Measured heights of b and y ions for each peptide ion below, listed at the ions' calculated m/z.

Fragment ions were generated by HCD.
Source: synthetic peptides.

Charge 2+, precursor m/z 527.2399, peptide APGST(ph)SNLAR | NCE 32
<pre>
MZ 169.097 INT 0.15 b(2)
MZ 175.119 INT 0.09 y(1)
MZ 226.119 INT 0.08 b(3)
MZ 246.156 INT 0.05 y(2)
MZ 313.151 INT 0.04 b(4)
MZ 359.240 INT 0.04 y(3)
MZ 473.283 INT 0.08 y(4)
MZ 491.721 INT 1.00 y(9)++
MZ 560.315 INT 0.29 y(5)
MZ 741.329 INT 0.02 y(6)
MZ 828.361 INT 0.03 y(7)
MZ 885.383 INT 0.27 y(8)
MZ 982.435 INT 0.02 y(9)
</pre>

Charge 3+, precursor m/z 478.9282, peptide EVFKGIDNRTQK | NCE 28
<pre>
MZ 147.113 INT 0.11 y(1)
MZ 229.118 INT 0.12 b(2)
MZ 323.685 INT 1.00 y(5)++
MZ 381.199 INT 0.03 y(6)++
MZ 437.741 INT 0.03 y(7)++
MZ 466.251 INT 0.53 y(8)++
MZ 530.299 INT 0.39 y(9)++
MZ 561.303 INT 0.08 b(5)
MZ 580.807 INT 0.03 b(10)++
MZ 603.833 INT 0.85 y(10)++
MZ 644.836 INT 0.14 b(11)++
MZ 646.363 INT 0.06 y(5)
MZ 653.367 INT 0.06 y(11)++
MZ 761.390 INT 0.08 y(6)
MZ 789.414 INT 0.11 b(7)
MZ 931.496 INT 0.14 y(8)
</pre>

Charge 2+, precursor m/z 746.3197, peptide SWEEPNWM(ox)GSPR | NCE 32
<pre>
MZ 175.119 INT 0.03 y(1)
MZ 272.172 INT 0.18 y(2)
MZ 274.119 INT 1.00 b(2)
MZ 359.204 INT 0.04 y(3)
MZ 375.174 INT 0.03 y(6)++
MZ 403.161 INT 0.30 b(3)
MZ 416.225 INT 0.21 y(4)
MZ 480.721 INT 0.29 y(8)++
MZ 532.204 INT 0.06 b(4)
MZ 563.261 INT 0.13 y(5)
MZ 749.340 INT 0.09 y(6)
MZ 863.383 INT 0.07 y(7)
MZ 960.436 INT 0.83 y(8)
MZ 1089.478 INT 0.18 y(9)
MZ 1218.521 INT 0.22 y(10)
</pre>

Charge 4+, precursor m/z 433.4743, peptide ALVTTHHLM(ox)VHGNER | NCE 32
<pre>
MZ 175.119 INT 0.35 y(1)
MZ 185.128 INT 0.54 b(2)
MZ 304.162 INT 0.17 y(2)
MZ 306.646 INT 0.43 y(5)++
MZ 356.180 INT 0.07 y(6)++
MZ 370.182 INT 0.09 y(9)+++
MZ 415.868 INT 0.52 y(10)+++
MZ 418.204 INT 0.07 y(3)
MZ 429.698 INT 0.09 y(7)++
MZ 449.551 INT 0.33 y(11)+++
MZ 475.226 INT 0.85 y(4)
MZ 483.233 INT 0.78 y(12)+++
MZ 486.240 INT 0.30 y(8)++
MZ 516.256 INT 0.69 y(13)+++
MZ 553.951 INT 0.04 y(14)+++
MZ 554.769 INT 1.00 y(9)++
MZ 612.285 INT 0.50 y(5)
MZ 623.299 INT 0.39 y(10)++
MZ 673.823 INT 0.30 y(11)++
MZ 711.353 INT 0.20 y(6)
MZ 724.347 INT 0.37 y(12)++
MZ 773.881 INT 0.04 y(13)++
MZ 858.389 INT 0.13 y(7)
MZ 971.473 INT 0.15 y(8)
MZ 1108.532 INT 0.07 y(9)
</pre>

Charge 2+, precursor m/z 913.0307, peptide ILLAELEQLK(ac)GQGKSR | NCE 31
<pre>
MZ 175.119 INT 0.10 y(1)
MZ 227.175 INT 0.95 b(2)
MZ 262.151 INT 0.23 y(2)
MZ 340.259 INT 0.34 b(3)
MZ 390.246 INT 0.04 y(3)
MZ 411.297 INT 0.13 b(4)
MZ 447.267 INT 0.32 y(4)
MZ 540.339 INT 0.37 b(5)
MZ 575.326 INT 0.11 y(5)
MZ 586.823 INT 0.10 y(10)++
MZ 632.347 INT 0.92 y(6)
MZ 643.365 INT 0.17 y(11)++
MZ 653.423 INT 0.15 b(6)
MZ 707.886 INT 0.18 y(12)++
MZ 743.405 INT 0.44 y(13)++
MZ 782.466 INT 0.16 b(7)
MZ 799.947 INT 0.64 y(14)++
MZ 802.453 INT 0.80 y(7)
MZ 856.489 INT 0.27 y(15)++
MZ 910.524 INT 0.22 b(8)
MZ 915.537 INT 0.54 y(8)
MZ 1023.608 INT 0.09 b(9)
MZ 1043.596 INT 0.71 y(9)
MZ 1172.638 INT 1.00 y(10)
MZ 1193.714 INT 0.03 b(10)
MZ 1285.722 INT 0.74 y(11)
MZ 1414.765 INT 0.54 y(12)
MZ 1485.802 INT 0.51 y(13)
MZ 1598.886 INT 0.23 y(14)
</pre>

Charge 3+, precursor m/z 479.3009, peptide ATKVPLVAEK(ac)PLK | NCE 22
<pre>
MZ 147.113 INT 0.05 y(1)
MZ 173.092 INT 0.03 b(2)
MZ 249.158 INT 0.05 b(5)++
MZ 301.187 INT 0.01 b(3)
MZ 305.700 INT 0.08 b(6)++
MZ 328.703 INT 0.03 y(5)++
MZ 355.234 INT 0.15 b(7)++
MZ 357.250 INT 0.16 y(3)
MZ 364.221 INT 0.39 y(6)++
MZ 390.753 INT 0.08 b(8)++
MZ 400.255 INT 0.08 b(4)
MZ 413.755 INT 0.17 y(7)++
MZ 455.274 INT 0.01 b(9)++
MZ 497.308 INT 0.11 b(5)
MZ 518.824 INT 0.03 y(9)++
MZ 527.355 INT 0.18 y(4)
MZ 540.327 INT 0.03 b(10)++
MZ 568.358 INT 0.01 y(10)++
MZ 610.392 INT 0.88 b(6)
MZ 645.395 INT 0.02 b(12)++
MZ 656.398 INT 0.40 y(5)
MZ 682.929 INT 0.04 y(12)++
MZ 709.461 INT 0.28 b(7)
MZ 727.435 INT 1.00 y(6)
MZ 780.498 INT 0.04 b(8)
MZ 826.503 INT 0.21 y(7)
</pre>

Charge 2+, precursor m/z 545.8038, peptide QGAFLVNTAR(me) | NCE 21
<pre>
MZ 186.087 INT 0.11 b(2)
MZ 189.135 INT 0.04 y(1)
MZ 257.124 INT 0.28 b(3)
MZ 260.172 INT 0.04 y(2)
MZ 344.211 INT 0.03 y(6)++
MZ 361.219 INT 0.09 y(3)
MZ 404.193 INT 0.10 b(4)
MZ 417.745 INT 0.09 y(7)++
MZ 453.264 INT 0.03 y(8)++
MZ 475.262 INT 0.68 y(4)
MZ 517.277 INT 0.11 b(5)
MZ 574.331 INT 1.00 y(5)
MZ 616.345 INT 0.06 b(6)
MZ 687.415 INT 0.49 y(6)
MZ 834.483 INT 0.38 y(7)
MZ 905.520 INT 0.09 y(8)
MZ 962.542 INT 0.06 y(9)
</pre>

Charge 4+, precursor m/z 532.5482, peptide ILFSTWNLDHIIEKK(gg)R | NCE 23
<pre>
MZ 227.175 INT 0.19 b(2)
MZ 374.244 INT 0.01 b(3)
MZ 519.314 INT 0.01 y(7)++
MZ 522.623 INT 0.02 y(11)+++
MZ 556.306 INT 0.06 y(12)+++
MZ 576.828 INT 0.03 y(8)++
MZ 585.316 INT 0.12 y(13)+++
MZ 633.370 INT 0.03 y(9)++
MZ 634.339 INT 1.00 y(14)+++
MZ 672.034 INT 0.18 y(15)+++
MZ 690.391 INT 0.08 y(10)++
MZ 783.431 INT 0.06 y(11)++
MZ 833.955 INT 0.08 y(12)++
MZ 877.471 INT 0.08 y(13)++
</pre>

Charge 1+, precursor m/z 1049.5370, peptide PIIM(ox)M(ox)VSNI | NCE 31
<pre>
MZ 211.144 INT 0.64 b(2)
MZ 324.228 INT 0.69 b(3)
MZ 471.264 INT 0.97 b(4)
MZ 618.299 INT 1.00 b(5)
MZ 717.367 INT 0.88 b(6)
MZ 726.316 INT 0.16 y(6)
MZ 804.399 INT 0.23 b(7)
MZ 918.442 INT 0.22 b(8)
</pre>

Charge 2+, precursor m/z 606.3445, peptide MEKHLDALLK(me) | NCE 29
<pre>
MZ 161.128 INT 0.15 y(1)
MZ 261.090 INT 0.06 b(2)
MZ 274.213 INT 0.06 y(2)
MZ 389.185 INT 0.06 b(3)
MZ 412.255 INT 0.45 y(7)++
MZ 458.334 INT 0.27 y(4)
MZ 476.303 INT 0.60 y(8)++
MZ 540.824 INT 0.21 y(9)++
MZ 573.361 INT 0.17 y(5)
MZ 639.328 INT 0.06 b(5)
MZ 686.445 INT 0.48 y(6)
MZ 754.355 INT 0.11 b(6)
MZ 823.504 INT 1.00 y(7)
MZ 951.599 INT 0.12 y(8)
MZ 1051.560 INT 0.06 b(9)
MZ 1080.641 INT 0.04 y(9)
</pre>

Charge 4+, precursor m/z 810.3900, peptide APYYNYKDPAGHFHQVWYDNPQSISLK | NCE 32
<pre>
MZ 147.113 INT 0.31 y(1)
MZ 169.097 INT 0.46 b(2)
MZ 260.197 INT 0.12 y(2)
MZ 332.160 INT 0.22 b(3)
MZ 347.229 INT 0.37 y(3)
MZ 386.732 INT 0.76 y(7)++
MZ 460.313 INT 0.07 y(4)
MZ 495.224 INT 0.07 b(4)
MZ 508.230 INT 0.10 b(8)++
MZ 547.345 INT 0.49 y(5)
MZ 597.274 INT 0.31 b(15)+++
MZ 609.267 INT 0.09 b(5)
MZ 621.313 INT 0.14 y(15)+++
MZ 630.297 INT 0.13 b(16)+++
MZ 675.404 INT 0.21 y(6)
MZ 692.323 INT 0.11 b(17)+++
MZ 725.372 INT 0.10 y(12)++
MZ 762.849 INT 0.07 b(13)++
MZ 772.456 INT 1.00 y(7)
MZ 780.378 INT 0.07 y(20)+++
MZ 785.020 INT 0.13 b(19)+++
MZ 823.035 INT 0.07 b(20)+++
MZ 831.378 INT 0.25 b(14)++
MZ 857.931 INT 0.05 y(14)++
MZ 877.431 INT 0.06 y(22)+++
MZ 886.499 INT 0.26 y(8)
MZ 895.408 INT 0.44 b(15)++
MZ 900.425 INT 0.09 b(7)
MZ 915.445 INT 0.06 y(23)+++
MZ 931.465 INT 0.17 y(15)++
MZ 944.942 INT 0.58 b(16)++
MZ 1001.526 INT 0.39 y(9)
MZ 1015.452 INT 0.50 b(8)
MZ 1028.505 INT 0.13 y(17)++
MZ 1037.982 INT 0.18 b(17)++
MZ 1112.550 INT 0.15 y(19)++
MZ 1164.589 INT 0.33 y(10)
MZ 1177.027 INT 0.15 b(19)++
MZ 1234.048 INT 0.14 b(20)++
MZ 1240.563 INT 0.07 b(11)
MZ 1350.669 INT 0.15 y(11)
MZ 1377.622 INT 0.06 b(12)
MZ 1524.691 INT 0.06 b(13)
</pre>

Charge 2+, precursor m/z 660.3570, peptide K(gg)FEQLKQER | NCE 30
<pre>
MZ 175.119 INT 0.23 y(1)
MZ 304.162 INT 0.16 y(2)
MZ 390.214 INT 0.17 b(2)
MZ 432.220 INT 0.32 y(3)
MZ 519.256 INT 0.19 b(3)
MZ 539.288 INT 0.15 y(8)++
MZ 560.315 INT 0.34 y(4)
MZ 647.315 INT 0.06 b(4)
MZ 673.399 INT 0.25 y(5)
MZ 760.399 INT 0.12 b(5)
MZ 801.458 INT 0.43 y(6)
MZ 888.494 INT 0.06 b(6)
MZ 930.500 INT 1.00 y(7)
MZ 1016.552 INT 0.05 b(7)
MZ 1077.569 INT 0.36 y(8)
MZ 1145.595 INT 0.10 b(8)
</pre>

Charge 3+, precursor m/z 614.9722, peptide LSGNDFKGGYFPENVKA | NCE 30
<pre>
MZ 201.123 INT 0.70 b(2)
MZ 218.150 INT 0.64 y(2)
MZ 317.218 INT 0.11 y(3)
MZ 329.182 INT 0.52 y(6)++
MZ 372.188 INT 0.03 b(4)
MZ 402.716 INT 0.12 y(7)++
MZ 431.261 INT 0.15 y(4)
MZ 487.215 INT 0.06 b(5)
MZ 560.304 INT 0.09 y(5)
MZ 605.317 INT 0.10 y(11)++
MZ 634.283 INT 0.03 b(6)
MZ 657.357 INT 1.00 y(6)
MZ 678.851 INT 0.15 y(12)++
MZ 736.364 INT 0.07 y(13)++
MZ 762.378 INT 0.02 b(7)
MZ 793.386 INT 0.07 y(14)++
MZ 804.425 INT 0.17 y(7)
MZ 813.383 INT 0.06 b(15)++
MZ 821.897 INT 0.59 y(15)++
MZ 865.413 INT 0.96 y(16)++
MZ 876.421 INT 0.03 b(9)
MZ 877.431 INT 0.02 b(16)++
MZ 967.488 INT 0.02 y(8)
MZ 1024.510 INT 0.06 y(9)
MZ 1039.484 INT 0.12 b(10)
MZ 1081.531 INT 0.23 y(10)
MZ 1186.553 INT 0.06 b(11)
MZ 1209.626 INT 0.06 y(11)
MZ 1356.695 INT 0.01 y(12)
</pre>